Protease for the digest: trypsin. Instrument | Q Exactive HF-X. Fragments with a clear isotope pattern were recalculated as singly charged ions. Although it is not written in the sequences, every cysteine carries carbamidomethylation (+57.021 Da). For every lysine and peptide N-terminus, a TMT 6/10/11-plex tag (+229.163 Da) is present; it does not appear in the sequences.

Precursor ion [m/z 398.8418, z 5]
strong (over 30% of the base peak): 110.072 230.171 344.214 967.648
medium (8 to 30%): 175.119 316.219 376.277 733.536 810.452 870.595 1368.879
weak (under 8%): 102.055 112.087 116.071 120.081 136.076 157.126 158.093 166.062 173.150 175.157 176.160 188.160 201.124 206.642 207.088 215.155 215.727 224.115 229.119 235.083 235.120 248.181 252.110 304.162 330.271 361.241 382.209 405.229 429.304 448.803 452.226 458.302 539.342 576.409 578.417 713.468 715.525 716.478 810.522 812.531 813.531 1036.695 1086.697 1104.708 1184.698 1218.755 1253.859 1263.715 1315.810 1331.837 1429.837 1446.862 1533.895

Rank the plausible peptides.
NISDLNHPHKK
Certainty: secure, 99%
Also possible: n/a

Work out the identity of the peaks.
967.648: y4 | 344.214: b1 | 110.072: immonium H | 230.171: tag ion | 870.595: y3 | 733.536: y2 | 316.219: a1 | 376.277: y1 | 429.304: a2 | 201.124: int(IS) | 1104.708: y5 | 1446.862: y8 | 235.120: int(HP) | 715.525: y2-H2O | 1533.895: y9 | 252.110: int(NH) | 224.115: int(NH-CO) | 1429.837: y8-NH3 | 229.119: int(DL) | 1331.837: y7 | 1218.755: y6

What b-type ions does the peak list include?
b1.